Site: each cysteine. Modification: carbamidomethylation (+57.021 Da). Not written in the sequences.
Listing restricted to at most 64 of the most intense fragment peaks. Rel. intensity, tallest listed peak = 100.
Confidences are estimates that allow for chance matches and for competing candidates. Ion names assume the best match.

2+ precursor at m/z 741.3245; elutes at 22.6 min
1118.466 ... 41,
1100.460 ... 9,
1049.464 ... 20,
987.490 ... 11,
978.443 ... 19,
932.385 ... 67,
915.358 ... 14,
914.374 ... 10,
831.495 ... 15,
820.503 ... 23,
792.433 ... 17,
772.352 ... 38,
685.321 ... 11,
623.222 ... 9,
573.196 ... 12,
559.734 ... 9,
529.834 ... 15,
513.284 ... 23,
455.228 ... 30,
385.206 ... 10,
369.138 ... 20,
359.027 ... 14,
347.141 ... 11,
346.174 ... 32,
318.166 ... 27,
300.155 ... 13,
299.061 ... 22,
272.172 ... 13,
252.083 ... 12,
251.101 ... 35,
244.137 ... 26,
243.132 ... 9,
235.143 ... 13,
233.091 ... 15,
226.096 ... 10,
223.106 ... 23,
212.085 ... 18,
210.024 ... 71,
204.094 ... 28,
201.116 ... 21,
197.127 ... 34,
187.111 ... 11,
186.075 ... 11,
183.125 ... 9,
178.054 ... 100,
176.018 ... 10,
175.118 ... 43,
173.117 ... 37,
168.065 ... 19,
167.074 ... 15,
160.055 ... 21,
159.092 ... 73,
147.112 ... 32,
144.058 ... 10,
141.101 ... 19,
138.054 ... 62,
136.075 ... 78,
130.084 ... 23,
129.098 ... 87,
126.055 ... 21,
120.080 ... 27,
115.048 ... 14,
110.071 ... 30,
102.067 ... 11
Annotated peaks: y1 147.112; y4 455.228; y6 685.321; y7 772.352; y8 932.385; y9 1118.466; y9++ 559.734; b2 251.101; y1-NH3 130.084; y8-H2O 914.374; y8-NH3 915.358; y9-H2O 1100.460; b2-H2O 233.091; b3-H2O 346.174; a2 223.106; imm(H) 110.071; imm(Y) 136.075; imm(W) 159.092
Peptide candidates:
1) YSIWCSTEHGNK: 0.99
Calculated mass: 1480.6405 Da
Precursor mass error: -4.1 ppm
Share of listed intensity explained: 35%
Bond coverage: 7 of 11
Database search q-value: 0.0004

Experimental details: Taxon: Mus musculus. Brain homogenate, CHAPS-solubilised, anti-Kv1.2 immunoprecipitation; proteins stacked in gel, reduced, alkylated, trypsin/LysC digested; nanoLC (Ultimate 3000) on Q Exactive. The sample: extract: anti-Kv1.2 immunoprecipitate (CHAPS-solubilised). Protein digestion was performed with trypsin. The instrument was Q Exactive.